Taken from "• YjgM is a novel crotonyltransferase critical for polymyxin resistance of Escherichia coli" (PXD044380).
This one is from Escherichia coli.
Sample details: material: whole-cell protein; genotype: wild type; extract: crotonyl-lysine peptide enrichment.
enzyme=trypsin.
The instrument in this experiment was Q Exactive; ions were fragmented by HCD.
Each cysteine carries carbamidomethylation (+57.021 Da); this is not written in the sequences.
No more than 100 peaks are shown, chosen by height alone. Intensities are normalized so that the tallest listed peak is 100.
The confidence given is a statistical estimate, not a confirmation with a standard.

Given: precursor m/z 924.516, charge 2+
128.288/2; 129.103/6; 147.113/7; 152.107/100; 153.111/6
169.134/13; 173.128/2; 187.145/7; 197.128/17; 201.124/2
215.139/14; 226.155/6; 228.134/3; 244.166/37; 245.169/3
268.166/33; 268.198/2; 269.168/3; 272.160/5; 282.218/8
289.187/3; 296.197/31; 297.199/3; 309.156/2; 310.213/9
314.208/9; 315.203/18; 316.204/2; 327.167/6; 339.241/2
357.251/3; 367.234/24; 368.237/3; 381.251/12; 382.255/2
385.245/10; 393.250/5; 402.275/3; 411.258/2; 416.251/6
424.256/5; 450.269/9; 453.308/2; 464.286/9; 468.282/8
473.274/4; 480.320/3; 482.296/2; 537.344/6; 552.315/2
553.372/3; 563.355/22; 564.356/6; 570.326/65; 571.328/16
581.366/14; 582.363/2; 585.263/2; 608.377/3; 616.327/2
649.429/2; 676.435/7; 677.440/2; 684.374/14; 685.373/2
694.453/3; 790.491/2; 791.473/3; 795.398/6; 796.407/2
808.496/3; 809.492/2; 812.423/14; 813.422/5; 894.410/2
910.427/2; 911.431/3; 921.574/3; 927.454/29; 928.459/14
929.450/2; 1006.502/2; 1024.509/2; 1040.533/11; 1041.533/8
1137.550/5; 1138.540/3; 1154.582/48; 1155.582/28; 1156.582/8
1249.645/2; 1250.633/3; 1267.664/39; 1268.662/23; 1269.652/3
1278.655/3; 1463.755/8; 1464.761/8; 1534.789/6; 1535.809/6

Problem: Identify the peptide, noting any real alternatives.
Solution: LTVAK(cr)LNIDQNPGTAPK, probability 99%

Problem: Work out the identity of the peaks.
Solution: y1 (147.113), y2 (244.166), y3 (315.203), y4 (416.251), y5 (473.274), y6 (570.326), y7 (684.374), y8 (812.423), y9 (927.454), y10 (1040.533), y11 (1154.582), y12 (1267.664), b2 (215.139), b3 (314.208), b4 (385.245), b5 (581.366), b6 (694.453), b7 (808.496), b8 (921.574), y1-H2O (129.103), y2-H2O (226.155), y6-H2O (552.315), y8-NH3 (795.398), y9-NH3 (910.427), y11-NH3 (1137.550), y12-H2O (1249.645), y12-NH3 (1250.633), b2-H2O (197.128), b3-H2O (296.197), b4-H2O (367.234), b5-H2O (563.355), b6-H2O (676.435), b7-H2O (790.491), b7-NH3 (791.473), a2 (187.145), a4 (357.251), a5 (553.372), TV-CO internal (173.128), TV internal (201.124), LN internal (228.134), AK(cr) internal (268.166), TVA internal (272.160), K(cr)L-CO internal (282.218), K(cr)L internal (310.213), PGTA internal (327.167), AK(cr)L internal (381.251), K(cr)LN internal (424.256), TVAK(cr) internal (468.282), VAK(cr)L internal (480.320), K(cr)LNI internal (537.344), y2 isotope (245.169), AK(cr) internal isotope (269.168), b3-H2O isotope (297.199), y3 isotope (316.204), b4-H2O isotope (368.237), AK(cr)L internal isotope (382.255), b5-H2O isotope (564.356), y6 isotope (571.328), b6-H2O isotope (677.440), y7 isotope (685.373), y8-NH3 isotope (796.407), b7 isotope (809.492), y8 isotope (813.422), y9 isotope (928.459), y10 isotope (1041.533), y11 isotope (1155.582), y11 2nd isotope (1156.582), y12 isotope (1268.662)

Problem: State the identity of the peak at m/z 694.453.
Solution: Ion: b6. m/z: 694.453. Corresponds to the first 6 residues (LTVAKL), charge 1+.

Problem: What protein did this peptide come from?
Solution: Thioredoxin 1 (trxA, P0AA27), residues 54 to 70.

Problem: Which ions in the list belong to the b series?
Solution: b2, b3, b4, b5, b6, b7 and b8.

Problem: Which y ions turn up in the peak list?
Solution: y1, y2, y3, y4, y5, y6, y7, y8, y9, y10, y11 and y12.